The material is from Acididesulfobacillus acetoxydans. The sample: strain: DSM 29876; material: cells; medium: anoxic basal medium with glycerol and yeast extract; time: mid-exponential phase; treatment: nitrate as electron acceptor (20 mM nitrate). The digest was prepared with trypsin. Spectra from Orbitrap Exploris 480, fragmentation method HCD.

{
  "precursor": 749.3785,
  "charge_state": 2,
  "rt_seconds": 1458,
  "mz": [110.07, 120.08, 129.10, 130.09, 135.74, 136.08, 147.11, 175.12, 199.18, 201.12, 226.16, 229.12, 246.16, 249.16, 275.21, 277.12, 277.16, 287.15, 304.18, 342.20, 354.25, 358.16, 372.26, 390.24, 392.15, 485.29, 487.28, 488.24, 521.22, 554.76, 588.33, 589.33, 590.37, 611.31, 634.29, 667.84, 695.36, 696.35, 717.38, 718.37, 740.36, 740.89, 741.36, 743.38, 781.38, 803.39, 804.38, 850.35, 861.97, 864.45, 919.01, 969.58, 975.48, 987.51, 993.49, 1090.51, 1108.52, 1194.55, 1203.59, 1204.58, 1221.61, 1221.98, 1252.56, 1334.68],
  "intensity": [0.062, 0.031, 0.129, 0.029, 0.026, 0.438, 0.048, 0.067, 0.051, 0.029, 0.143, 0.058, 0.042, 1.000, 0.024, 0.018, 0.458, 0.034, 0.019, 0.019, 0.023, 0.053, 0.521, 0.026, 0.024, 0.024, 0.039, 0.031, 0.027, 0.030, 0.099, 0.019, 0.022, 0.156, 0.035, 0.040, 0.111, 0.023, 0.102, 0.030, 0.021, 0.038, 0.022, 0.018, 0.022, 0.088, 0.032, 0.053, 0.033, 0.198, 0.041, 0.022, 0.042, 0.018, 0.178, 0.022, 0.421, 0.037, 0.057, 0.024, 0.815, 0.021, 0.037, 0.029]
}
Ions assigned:
y(1) +K	147.11
y(2) +K	275.21
y(3) +P	372.26
y(4) +D	487.28
y(5) +T	588.33
y(6) +E	717.38
y(7) +F	864.45
y(8) +E	993.49
y(9) +D	1108.52
y(9)²⁺	554.76
y(10) +L	1221.61
y(10)²⁺	611.31
y(11) +I	1334.68
y(11)²⁺	667.84
b(2) +YI	277.16
b(3) +L	390.24
b(6) +DEF	781.38
y(1)-H2O	129.10
y(1)-NH3	130.09
y(3)-H2O	354.25
y(8)-H2O	975.48
y(8)-H2O²⁺	488.24
y(9)-H2O	1090.51
y(10)-H2O	1203.59
y(10)-NH3	1204.58
a(2)	249.16
internal-LD-CO	201.12
internal-PK	226.16
internal-LD	229.12
internal-ILD	342.20
internal-LDE	358.16
internal-DEF	392.15
imm F	120.08
imm Y	136.08
Proposed peptide: YILDEFETDPKK
How sure: 0.99
Chemical formula: C69H104N14O23
Matched intensity: 83%
Backbone bonds with an ion: 11 of 11
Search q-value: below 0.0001
Taxon: Acididesulfobacillus acetoxydans
Observed mass: 1496.742 Da
Order not shown by the fragments: none